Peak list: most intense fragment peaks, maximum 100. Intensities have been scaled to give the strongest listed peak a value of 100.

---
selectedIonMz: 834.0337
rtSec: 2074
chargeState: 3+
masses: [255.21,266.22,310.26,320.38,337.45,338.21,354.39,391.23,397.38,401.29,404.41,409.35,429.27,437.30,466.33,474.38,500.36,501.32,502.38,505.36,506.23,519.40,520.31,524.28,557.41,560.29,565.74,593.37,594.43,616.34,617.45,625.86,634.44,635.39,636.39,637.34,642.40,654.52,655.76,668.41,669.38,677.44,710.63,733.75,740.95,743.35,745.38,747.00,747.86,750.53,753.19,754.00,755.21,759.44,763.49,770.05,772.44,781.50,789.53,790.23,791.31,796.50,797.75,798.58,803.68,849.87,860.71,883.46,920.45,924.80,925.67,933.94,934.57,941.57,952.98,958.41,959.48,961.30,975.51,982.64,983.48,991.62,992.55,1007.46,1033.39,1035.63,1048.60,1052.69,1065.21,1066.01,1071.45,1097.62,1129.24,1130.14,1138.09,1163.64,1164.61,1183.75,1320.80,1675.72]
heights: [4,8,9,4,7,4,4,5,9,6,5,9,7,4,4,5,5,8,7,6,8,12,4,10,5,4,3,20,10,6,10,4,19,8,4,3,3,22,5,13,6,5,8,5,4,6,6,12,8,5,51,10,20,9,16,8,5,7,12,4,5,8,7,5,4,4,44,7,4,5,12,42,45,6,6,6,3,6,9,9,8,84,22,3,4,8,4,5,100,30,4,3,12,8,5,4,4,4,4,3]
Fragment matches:
404.41 y(4)
505.36 y(5) +T
668.41 y(6) +Y
654.52 y(11)++
860.71 y(14)++ +GHW[+31.9898]
933.94 y(15)++ +F
991.62 y(16)++ +D
1065.21 y(17)++ +F
1129.24 y(18)++ +K
753.19 y(18)+++
519.40 b(4)
634.44 b(5) +D
781.50 b(6) +F
975.51 b(8) +GH
1163.64 b(19)++
982.64 y(16)-H2O++
501.32 b(4)-H2O
616.34 b(5)-H2O
763.49 y(12)++ or b(6)-H2O
520.31 b(4) isotope
635.39 b(5) isotope
669.38 y(6) isotope
Peptide candidates:
- NEKFDFGHW[+31.9898]GHC[+57.0215]REYTSAAR | 90%
Mods: dioxidation on W9 and carbamidomethylation on C12 | Formula: C108H150N34O34S | Monoisotopic mass: 2499.0774 Da | Precursor mass error: +0.7 ppm | Share of listed intensity explained: 46% | Bond coverage: 11 of 19 | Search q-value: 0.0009 | Observed mass: 2499.079 Da

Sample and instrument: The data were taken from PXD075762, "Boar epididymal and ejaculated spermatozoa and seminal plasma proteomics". Sampled organism(s): Sus scrofa domesticus. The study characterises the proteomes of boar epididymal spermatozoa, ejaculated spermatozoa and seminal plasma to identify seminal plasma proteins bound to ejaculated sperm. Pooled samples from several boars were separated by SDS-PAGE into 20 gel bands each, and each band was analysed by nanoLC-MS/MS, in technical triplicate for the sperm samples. Recorded for this sample: strain: Pietrain; material: ejaculated spermatozoa; health: mature fertile; fraction: gel band 19; extract: SDS extraction, SDS-PAGE in-gel tryptic digest. Digestion protease: trypsin. Precursors were fragmented using CID; instrument: LTQ Orbitrap Velos. Low-resolution MS/MS; allow 0.5 m/z on fragment masses.